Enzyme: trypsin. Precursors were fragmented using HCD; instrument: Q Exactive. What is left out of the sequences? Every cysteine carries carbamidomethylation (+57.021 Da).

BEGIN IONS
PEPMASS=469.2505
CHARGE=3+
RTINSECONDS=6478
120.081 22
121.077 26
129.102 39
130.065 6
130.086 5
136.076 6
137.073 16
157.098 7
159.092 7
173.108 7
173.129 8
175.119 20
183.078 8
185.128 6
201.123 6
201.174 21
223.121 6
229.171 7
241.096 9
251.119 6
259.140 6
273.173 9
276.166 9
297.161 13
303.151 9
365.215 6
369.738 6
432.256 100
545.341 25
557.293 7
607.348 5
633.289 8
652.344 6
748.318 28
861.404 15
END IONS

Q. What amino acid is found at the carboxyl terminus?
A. R, that is, arginine.

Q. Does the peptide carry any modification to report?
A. Yes, list oxidation on M4.

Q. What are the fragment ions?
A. 129.102 -> int. GV-CO; 157.098 -> int. GV; 173.129 -> int. VT-CO; 175.119 -> y1+; 201.123 -> int. VT; 259.140 -> y2-NH3+; 273.173 -> y5++; 276.166 -> y2+; 432.256 -> y4+; 545.341 -> y5+; 633.289 -> b5+; 748.318 -> b6+; 861.404 -> b7+

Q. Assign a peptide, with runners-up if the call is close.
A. {"KDEM[Oxidation]IDIIGVTR": 0.99}

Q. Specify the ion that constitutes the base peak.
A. The peak at m/z 432.256 is the ion y4+, which here means the last 4 residues (GVTR), charge 1+.

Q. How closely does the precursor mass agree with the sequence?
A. Theory gives m/z 469.2500; the error is then +1.0 ppm.